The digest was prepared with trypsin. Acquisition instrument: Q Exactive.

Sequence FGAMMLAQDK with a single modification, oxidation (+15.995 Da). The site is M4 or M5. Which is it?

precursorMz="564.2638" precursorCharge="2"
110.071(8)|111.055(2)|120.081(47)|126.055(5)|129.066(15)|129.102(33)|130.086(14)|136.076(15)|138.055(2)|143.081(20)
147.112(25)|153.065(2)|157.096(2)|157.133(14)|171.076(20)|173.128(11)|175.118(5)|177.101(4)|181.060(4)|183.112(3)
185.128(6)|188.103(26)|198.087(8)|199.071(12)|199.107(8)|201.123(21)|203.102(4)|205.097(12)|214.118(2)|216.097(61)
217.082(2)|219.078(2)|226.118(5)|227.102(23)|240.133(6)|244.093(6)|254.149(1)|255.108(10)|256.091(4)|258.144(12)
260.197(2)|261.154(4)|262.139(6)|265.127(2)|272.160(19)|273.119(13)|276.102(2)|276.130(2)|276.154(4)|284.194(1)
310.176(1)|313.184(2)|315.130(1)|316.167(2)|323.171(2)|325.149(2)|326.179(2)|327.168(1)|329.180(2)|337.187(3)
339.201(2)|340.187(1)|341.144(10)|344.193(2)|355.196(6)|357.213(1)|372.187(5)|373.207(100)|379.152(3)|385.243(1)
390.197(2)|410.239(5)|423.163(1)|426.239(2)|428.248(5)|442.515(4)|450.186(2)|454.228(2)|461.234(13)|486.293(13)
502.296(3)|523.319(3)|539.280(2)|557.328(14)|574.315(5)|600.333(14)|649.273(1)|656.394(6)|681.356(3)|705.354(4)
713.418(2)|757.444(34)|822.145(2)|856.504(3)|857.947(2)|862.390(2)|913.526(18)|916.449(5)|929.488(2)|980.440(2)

The observation of b4 at 423.163 and y6 at 705.354 is consistent with M4 and inconsistent with M5. The modification is assigned to M4: FGAM(+15.99)MLAQDK.

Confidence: 98%
Peak identities: [(120.08, "Imm-F"), (129.10, "y1-H2O"), (130.09, "y1-NH3"), (147.11, "y1"), (177.10, "a2"), (205.10, "b2"), (262.14, "y2"), (276.13, "b3"), (372.19, "y3-H2O"), (390.20, "y3"), (423.16, "b4"), (461.23, "y4"), (574.32, "y5"), (649.27, "b6-H2O"), (705.35, "y6"), (916.45, "y9-CH4SO"), (980.44, "y9")]
Probably co-isolated: NTGVTVALPEK (2+, m/z 564.82): b2 216.10, b3 273.12, y2 276.15, y3 373.21, y4 486.29, y5 557.33, y6 656.39, y7 757.44, y8 856.50, y9 913.53